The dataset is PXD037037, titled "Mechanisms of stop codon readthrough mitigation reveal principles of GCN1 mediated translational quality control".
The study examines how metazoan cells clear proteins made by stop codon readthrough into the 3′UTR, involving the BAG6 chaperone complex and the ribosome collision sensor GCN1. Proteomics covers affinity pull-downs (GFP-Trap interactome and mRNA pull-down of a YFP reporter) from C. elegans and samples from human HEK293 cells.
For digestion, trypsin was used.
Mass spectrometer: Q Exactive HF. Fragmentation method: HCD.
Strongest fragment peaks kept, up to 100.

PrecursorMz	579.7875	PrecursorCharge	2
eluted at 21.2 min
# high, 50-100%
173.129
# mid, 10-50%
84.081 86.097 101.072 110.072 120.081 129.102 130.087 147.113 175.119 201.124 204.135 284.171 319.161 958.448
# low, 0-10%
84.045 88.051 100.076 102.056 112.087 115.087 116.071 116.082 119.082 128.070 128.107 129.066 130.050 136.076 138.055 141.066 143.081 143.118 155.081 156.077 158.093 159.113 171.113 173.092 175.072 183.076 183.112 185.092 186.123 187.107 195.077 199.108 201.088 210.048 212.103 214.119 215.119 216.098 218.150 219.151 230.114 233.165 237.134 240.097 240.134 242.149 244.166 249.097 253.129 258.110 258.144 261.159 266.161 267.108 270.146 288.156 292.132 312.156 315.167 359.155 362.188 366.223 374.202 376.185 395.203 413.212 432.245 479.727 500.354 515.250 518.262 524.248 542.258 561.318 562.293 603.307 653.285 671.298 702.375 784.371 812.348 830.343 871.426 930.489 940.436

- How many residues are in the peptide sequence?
  10 residues in total.

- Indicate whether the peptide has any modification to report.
  No, there is none to report.

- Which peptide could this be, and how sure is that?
  TVSSLEEEHK (confident)

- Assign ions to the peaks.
  y1 +K: 147.113
y2 +H: 284.171
y3 +E: 413.212
y4 +E: 542.258
y5 +E: 671.298
y7 +SL: 871.426
y8 +S: 958.448
y8++: 479.727
b2 +TV: 201.124
b3 +S: 288.156
y1-H2O: 129.102
y1-NH3: 130.087
y2-H2O: 266.161
y3-H2O: 395.203
y4-H2O: 524.248
y5-H2O: 653.285
y8-H2O: 940.436
b2-H2O: 183.112
b3-H2O: 270.146
a2: 173.129
int. VS-CO: 159.113
int. SS: 175.072
int. VS: 187.107
int. EH-H2O: 249.097
int. EH: 267.108
imm. E-H2O: 84.045
imm. K-NH3: 84.081
imm. L/I: 86.097
imm. E: 102.056
imm. H: 110.072

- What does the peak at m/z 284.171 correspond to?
  Assignment for m/z 284.171: y2, i.e. the last 2 residues (HK), charge 1+.

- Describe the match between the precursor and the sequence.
  The calculated m/z comes out at 579.7855, for an error of +3.5 ppm.

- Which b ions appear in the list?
  b2 and b3.

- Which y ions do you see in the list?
  y1, y2, y3, y4, y5, y7 and y8.